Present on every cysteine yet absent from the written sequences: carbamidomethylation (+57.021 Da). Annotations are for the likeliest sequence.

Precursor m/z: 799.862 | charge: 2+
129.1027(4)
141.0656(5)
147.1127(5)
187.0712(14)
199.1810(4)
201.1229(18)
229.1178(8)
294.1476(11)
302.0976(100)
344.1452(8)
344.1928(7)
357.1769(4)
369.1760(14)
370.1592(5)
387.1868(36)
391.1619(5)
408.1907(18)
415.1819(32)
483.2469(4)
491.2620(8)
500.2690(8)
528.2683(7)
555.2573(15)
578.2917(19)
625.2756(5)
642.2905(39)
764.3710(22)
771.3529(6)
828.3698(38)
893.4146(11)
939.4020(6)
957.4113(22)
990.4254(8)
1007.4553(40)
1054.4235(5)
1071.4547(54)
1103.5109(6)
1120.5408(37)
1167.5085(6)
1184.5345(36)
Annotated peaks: [(147.1127, "y1 +K"), (294.1476, "y2 +M(ox)"), (408.1907, "y3 +N"), (555.2573, "y4 +F"), (642.2905, "y5 +S"), (828.3698, "y6 +W"), (957.4113, "y7 +E"), (1071.4547, "y8 +N"), (1184.5345, "y9 +L"), (187.0712, "b2 +AD"), (302.0976, "b3 +D"), (415.1819, "b4 +I"), (528.2683, "b5 +L"), (771.3529, "b7 +NE"), (129.1027, "y1-H2O"), (344.1928, "y3-CH4SO"), (391.1619, "y3-NH3"), (491.2620, "y4-CH4SO"), (578.2917, "y5-CH4SO"), (764.3710, "y6-CH4SO"), (893.4146, "y7-CH4SO"), (1007.4553, "y8-CH4SO"), (1054.4235, "y8-NH3"), (1120.5408, "y9-CH4SO"), (1167.5085, "y9-NH3"), (625.2756, "b6-NH3"), (387.1868, "a4"), (500.2690, "a5"), (201.1229, "int(DI-CO)"), (229.1178, "int(DI)"), (344.1452, "int(DDI)"), (357.1769, "int(LNE)")]
Interpretation: ADDILNEWSFNM(ox)K
Match probability: 0.99
Formula: C70H103N17O24S | Cleavages seen: 11 of 12 | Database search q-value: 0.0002 | Protein: PCI domain-containing protein (SMACR_04308, A0A8S9A2G9) | Species: Sordaria macrospora | Observed mass: 1597.709 Da | Termini: one end was not made by the enzyme

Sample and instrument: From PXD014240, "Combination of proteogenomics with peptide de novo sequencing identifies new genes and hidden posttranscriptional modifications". Species of origin: Sordaria macrospora. Recorded for this sample: strain: R19027 (wild type); genotype: wild type; genome: PRJNA391581; material: mycelium; time: 7 days; medium: BMM liquid medium; method: trypsin digestion, pH 8. Protein cleavage by trypsin.